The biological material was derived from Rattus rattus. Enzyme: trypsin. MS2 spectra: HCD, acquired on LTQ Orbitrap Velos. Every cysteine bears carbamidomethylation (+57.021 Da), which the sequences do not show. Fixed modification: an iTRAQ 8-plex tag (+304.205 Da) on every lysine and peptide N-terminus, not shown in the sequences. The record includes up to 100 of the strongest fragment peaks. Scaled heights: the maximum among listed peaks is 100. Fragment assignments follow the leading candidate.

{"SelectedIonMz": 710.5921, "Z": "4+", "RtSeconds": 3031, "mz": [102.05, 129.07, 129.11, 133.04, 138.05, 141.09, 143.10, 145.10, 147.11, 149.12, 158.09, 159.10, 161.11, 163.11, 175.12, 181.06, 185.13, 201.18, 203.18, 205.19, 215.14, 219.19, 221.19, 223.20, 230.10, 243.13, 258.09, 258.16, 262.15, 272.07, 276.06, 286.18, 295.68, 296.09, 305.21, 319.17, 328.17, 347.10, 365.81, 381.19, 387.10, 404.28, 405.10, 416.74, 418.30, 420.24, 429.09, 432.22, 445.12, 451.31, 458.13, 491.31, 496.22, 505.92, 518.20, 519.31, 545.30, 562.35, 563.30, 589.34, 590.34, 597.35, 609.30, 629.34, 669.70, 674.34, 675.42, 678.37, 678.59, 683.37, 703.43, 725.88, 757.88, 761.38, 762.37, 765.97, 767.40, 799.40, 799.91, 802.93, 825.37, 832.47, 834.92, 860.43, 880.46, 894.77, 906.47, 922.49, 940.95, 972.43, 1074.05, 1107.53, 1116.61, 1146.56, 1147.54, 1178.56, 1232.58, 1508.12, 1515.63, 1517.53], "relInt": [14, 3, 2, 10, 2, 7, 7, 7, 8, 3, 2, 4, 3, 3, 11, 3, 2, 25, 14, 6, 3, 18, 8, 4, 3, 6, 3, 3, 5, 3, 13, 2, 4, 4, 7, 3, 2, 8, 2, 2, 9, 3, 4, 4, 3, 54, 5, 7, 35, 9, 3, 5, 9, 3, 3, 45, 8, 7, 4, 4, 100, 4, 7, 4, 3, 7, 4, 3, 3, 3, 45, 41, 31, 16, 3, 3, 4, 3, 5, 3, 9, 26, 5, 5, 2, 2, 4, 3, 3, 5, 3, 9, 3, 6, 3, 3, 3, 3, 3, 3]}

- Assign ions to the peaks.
  102.05: E immonium
133.04: C(cam) immonium
158.09: y(1)-NH3+
175.12: y(1)+
185.13: int AL
215.14: int LE-CO
230.10: int PC-CO
243.13: int LE
258.09: int PC
262.15: y(2)+
276.06: int CD
305.21: cleaved tag
347.10: int CDA
387.10: int ECD-H2O
405.10: int ECD
420.24: b(1)+
432.22: y(4)-CH4SO+
491.31: a(2)+
496.22: y(4)+
519.31: b(2)+
545.30: y(5)-CH4SO+
562.35: a(3)+
590.34: b(3)+
597.35: y(8)-CH4SO++
609.30: y(5)+
629.34: y(8)++
674.34: y(6)-CH4SO+
703.43: b(4)+
725.88: y(10)-CH4SO++
757.88: y(10)++
761.38: y(7)-CH4SO+
825.37: y(7)+
832.47: b(5)+
906.47: int PCKSE
1107.53: b(7)+
1178.56: b(8)+

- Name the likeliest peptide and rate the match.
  {"DVALECDAM[Oxidation]PCKSELSM[Oxidation]SR": 0.99}

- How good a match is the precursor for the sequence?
  By calculation the m/z is 710.5943, which means an error of -3.1 ppm.

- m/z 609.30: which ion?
  That's y(5)+ at m/z 609.30, in other words the last 5 residues (LSMSR), charge 1+.

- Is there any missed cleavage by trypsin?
  The missed-cleavage count is 1, with no cut after K12.